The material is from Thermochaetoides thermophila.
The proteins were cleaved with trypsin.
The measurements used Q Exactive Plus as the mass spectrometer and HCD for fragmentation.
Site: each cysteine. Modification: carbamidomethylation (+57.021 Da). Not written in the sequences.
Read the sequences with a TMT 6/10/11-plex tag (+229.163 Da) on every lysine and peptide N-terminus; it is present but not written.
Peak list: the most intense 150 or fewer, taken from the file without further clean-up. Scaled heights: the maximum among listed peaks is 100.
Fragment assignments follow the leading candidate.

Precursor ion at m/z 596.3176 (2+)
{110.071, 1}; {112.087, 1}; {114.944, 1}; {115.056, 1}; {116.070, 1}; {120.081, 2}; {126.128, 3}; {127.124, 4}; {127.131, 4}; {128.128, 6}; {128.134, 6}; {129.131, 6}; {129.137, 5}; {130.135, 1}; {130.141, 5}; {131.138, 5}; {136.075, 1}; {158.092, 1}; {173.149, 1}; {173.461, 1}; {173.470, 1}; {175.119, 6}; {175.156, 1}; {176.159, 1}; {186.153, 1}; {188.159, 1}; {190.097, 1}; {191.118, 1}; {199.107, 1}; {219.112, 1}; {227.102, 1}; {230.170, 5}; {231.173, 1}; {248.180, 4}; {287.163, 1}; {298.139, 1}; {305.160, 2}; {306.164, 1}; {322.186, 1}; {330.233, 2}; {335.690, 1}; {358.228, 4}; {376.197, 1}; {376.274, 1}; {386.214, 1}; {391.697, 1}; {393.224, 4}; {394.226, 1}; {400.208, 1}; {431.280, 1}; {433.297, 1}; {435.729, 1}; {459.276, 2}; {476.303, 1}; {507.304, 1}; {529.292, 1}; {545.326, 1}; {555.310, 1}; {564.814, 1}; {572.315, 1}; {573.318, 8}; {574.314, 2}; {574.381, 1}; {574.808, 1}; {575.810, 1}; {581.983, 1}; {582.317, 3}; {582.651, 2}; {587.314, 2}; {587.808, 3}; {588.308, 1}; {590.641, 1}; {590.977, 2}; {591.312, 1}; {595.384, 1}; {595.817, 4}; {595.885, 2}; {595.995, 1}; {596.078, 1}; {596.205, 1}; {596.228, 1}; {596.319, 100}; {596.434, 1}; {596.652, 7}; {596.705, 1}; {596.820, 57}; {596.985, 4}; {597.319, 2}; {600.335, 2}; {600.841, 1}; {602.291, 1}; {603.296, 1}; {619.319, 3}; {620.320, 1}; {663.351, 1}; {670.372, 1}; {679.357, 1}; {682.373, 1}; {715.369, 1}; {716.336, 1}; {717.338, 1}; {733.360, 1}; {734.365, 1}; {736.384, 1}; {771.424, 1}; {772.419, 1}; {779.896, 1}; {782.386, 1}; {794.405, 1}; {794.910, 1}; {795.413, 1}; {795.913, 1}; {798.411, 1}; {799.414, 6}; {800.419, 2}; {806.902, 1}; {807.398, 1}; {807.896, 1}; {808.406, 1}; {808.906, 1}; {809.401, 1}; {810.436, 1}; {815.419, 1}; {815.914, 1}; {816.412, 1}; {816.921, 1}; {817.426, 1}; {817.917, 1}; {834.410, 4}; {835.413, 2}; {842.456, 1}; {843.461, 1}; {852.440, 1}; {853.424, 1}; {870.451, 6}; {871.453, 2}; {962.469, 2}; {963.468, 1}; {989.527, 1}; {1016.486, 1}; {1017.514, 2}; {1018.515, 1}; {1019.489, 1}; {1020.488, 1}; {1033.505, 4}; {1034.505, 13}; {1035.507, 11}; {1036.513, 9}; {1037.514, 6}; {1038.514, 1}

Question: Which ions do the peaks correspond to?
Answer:
y1 +R: 175.119
y2 +F: 322.186
y3 +A: 393.224
y5 +PE: 619.319
y6 +N: 733.360
y7 +T: 834.410
b1 +Q: 358.228
b2 +T: 459.276
b3 +N: 573.318
b4 +P: 670.372
b5 +E: 799.414
b6 +A: 870.451
b7 +F: 1017.514
y1-NH3: 158.092
y2-NH3: 305.160
y3-NH3: 376.197
y5-NH3: 602.291
y6-NH3: 716.336
b3-H2O: 555.310
b5-NH3: 782.386
b6-H2O: 852.440
b6-NH3: 853.424
a1: 330.233
a2: 431.280
a3: 545.326
a5: 771.424
a6: 842.456
a7: 989.527
prec-H2O++: 587.314
prec-NH3++: 587.808
prec++: 596.319
int. AF-CO: 191.118
int. PE-CO: 199.107
int. AF: 219.112
int. PE: 227.102
int. PEA: 298.139
immonium R-NH3: 112.087
immonium F: 120.081
intact tag: 230.170
reporter: 126.128
reporter: 127.124
reporter: 127.131
reporter: 128.128
reporter: 128.134
reporter: 129.131
reporter: 129.137
reporter: 130.135
reporter: 130.141
reporter: 131.138
intact tag isotope: 231.173
y2-NH3 isotope: 306.164
y3 isotope: 394.226
prec-NH3++ isotope: 588.308
y5-NH3 isotope: 603.296
y5 isotope: 620.320
y6-NH3 isotope: 717.338
y6 isotope: 734.365
b5 isotope: 800.419
y7 isotope: 835.413
a6 isotope: 843.461
b6 isotope: 871.453
b7 isotope: 1018.515

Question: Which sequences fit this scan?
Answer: QTNPEAFR
Posterior probability: 0.99